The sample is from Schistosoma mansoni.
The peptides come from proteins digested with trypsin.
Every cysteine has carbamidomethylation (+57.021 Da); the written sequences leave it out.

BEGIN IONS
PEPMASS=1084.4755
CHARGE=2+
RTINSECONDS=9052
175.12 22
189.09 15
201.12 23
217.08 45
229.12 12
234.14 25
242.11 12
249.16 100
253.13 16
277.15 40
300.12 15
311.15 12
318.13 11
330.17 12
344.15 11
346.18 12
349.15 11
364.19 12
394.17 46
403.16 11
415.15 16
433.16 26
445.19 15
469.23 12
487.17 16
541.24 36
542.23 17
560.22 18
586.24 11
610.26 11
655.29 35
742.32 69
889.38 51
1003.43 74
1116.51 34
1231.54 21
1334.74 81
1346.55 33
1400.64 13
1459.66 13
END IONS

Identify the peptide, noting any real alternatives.
YLSETDIDDINFSNFCSK
Assignment confidence: 0.99
Close rivals: none

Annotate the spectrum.
189.09 = internal SE-CO | 201.12 = internal LS | 217.08 = internal SE | 229.12 = internal DI | 234.14 = y2+ | 249.16 = a2+ | 277.15 = b2+ | 300.12 = internal SET-H2O | 318.13 = internal SET | 330.17 = internal LSE | 344.15 = internal DID | 346.18 = b3-H2O+ | 349.15 = internal NFS | 364.19 = b3+ | 394.17 = y3+ | 433.16 = internal SETD | 541.24 = y4+ | 655.29 = y5+ | 742.32 = y6+ | 889.38 = y7+ | 1003.43 = y8+ | 1116.51 = y9+ | 1231.54 = y10+ | 1346.55 = y11+ | 1459.66 = y12+